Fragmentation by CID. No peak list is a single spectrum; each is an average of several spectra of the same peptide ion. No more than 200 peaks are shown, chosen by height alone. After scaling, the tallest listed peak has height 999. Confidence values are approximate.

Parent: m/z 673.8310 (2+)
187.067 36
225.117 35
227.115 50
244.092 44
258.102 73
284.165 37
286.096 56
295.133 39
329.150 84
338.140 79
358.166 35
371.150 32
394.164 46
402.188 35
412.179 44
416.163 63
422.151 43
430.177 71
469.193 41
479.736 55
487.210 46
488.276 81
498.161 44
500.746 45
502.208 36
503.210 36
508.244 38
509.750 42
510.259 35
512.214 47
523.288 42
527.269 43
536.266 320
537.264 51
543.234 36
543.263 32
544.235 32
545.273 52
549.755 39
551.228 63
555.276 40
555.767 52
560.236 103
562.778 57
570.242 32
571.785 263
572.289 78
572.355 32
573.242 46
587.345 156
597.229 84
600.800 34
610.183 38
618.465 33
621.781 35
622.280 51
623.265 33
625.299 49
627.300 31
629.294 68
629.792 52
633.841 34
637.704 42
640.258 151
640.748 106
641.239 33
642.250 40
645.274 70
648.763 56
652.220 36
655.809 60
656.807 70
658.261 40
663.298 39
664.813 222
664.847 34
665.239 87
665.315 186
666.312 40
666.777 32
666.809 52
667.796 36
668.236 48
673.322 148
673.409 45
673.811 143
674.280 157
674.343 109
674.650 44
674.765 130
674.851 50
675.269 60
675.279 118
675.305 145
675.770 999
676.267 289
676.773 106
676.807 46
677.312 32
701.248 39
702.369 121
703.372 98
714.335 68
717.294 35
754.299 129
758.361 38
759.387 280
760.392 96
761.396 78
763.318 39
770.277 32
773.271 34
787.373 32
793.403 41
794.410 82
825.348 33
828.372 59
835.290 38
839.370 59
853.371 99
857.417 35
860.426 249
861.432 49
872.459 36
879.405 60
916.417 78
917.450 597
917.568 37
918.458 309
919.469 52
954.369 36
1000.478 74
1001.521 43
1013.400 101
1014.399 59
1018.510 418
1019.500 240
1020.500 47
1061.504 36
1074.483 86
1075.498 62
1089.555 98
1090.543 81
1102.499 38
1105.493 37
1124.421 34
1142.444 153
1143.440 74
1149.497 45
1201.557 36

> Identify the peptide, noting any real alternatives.
ADAATGTGDVEALR
Match confidence: 99%

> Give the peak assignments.
488.28 = y_4+, 587.35 = y_5+, 702.37 = y_6+, 759.39 = y_7+, 860.43 = y_8+, 917.45 = y_9+, 1018.51 = y_10+, 509.75 = y_10++, 1089.56 = y_11+, 545.27 = y_11++, 187.07 = b_2+, 258.10 = b_3+, 329.15 = b_4+, 430.18 = b_5+, 487.21 = b_6+, 645.27 = b_8+, 1000.48 = y_10-H2O+, 500.75 = y_10-H2O++, 536.27 = y_11-H2O++, 571.79 = y_12-H2O++, 629.29 = y_13-H2O++, 412.18 = b_5-H2O+, 469.19 = b_6-H2O+, 570.24 = b_7-H2O+, 402.19 = a_5+, 664.81 = p-H2O++, 510.26 = y_10++ iso1, 572.29 = y_12-H2O++ iso1, 629.79 = y_13-H2O++ iso1, 665.32 = p-H2O++ iso1, 703.37 = y_6+ iso1, 760.39 = y_7+ iso1, 761.40 = y_7+ iso2, 861.43 = y_8+ iso1, 918.46 = y_9+ iso1, 919.47 = y_9+ iso2, 1019.50 = y_10+ iso1, 1020.50 = y_10+ iso2, 1090.54 = y_11+ iso1

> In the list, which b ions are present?
b2, b3, b4, b5, b6 and b8.

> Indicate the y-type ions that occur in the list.
y4, y5, y6, y7, y8, y9, y10 and y11.

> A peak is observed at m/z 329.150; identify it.
Peak m/z 329.150 -> b_4+: the first 4 residues (ADAA), charge 1+.